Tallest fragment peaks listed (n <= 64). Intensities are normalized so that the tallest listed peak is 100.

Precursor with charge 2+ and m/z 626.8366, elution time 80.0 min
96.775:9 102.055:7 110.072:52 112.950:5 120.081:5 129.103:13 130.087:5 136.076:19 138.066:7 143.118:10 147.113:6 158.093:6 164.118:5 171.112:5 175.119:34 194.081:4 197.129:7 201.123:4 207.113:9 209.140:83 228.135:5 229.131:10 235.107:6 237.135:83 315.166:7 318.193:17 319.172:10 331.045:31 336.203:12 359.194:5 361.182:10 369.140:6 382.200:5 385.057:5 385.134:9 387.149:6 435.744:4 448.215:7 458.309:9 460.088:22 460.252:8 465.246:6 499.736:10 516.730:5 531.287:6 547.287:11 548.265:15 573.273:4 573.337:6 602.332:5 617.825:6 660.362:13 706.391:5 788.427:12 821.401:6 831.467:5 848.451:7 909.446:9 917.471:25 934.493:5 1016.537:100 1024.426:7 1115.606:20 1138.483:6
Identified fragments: Imm-E = 102.055 | Imm-H = 110.072 | y1-NH3 = 158.093 | y1 = 175.119 | a2 = 209.140 | b2 = 237.135 | b3-H2O = 318.193 | y3 = 319.172 | b3 = 336.203 | y4 = 448.215 | b4 = 465.246 | y5 = 547.287 | p-H2O++ = 617.825 | y6 = 660.362 | b6 = 706.391 | y7 = 788.427 | y8 = 917.471 | b8 = 934.493 | y9 = 1016.537 | y10 = 1115.606
Best hit: HVVEQLVESGR
Chance of being right: 99%
Mods: none
Calculated mass: 1251.6571 Da
Backbone bonds with an ion: 9 of 10
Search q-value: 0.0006
Neutral mass: 1251.659 Da

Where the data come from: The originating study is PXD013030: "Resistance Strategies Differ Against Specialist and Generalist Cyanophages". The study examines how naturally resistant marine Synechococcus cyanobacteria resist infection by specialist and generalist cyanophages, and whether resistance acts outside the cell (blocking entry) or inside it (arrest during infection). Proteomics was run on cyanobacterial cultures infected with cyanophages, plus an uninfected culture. The sample: organism: Synechococcus; treatment: cyanophage infection. The proteins underwent trypsin digestion. Instrument: Q Exactive; fragmentation: HCD.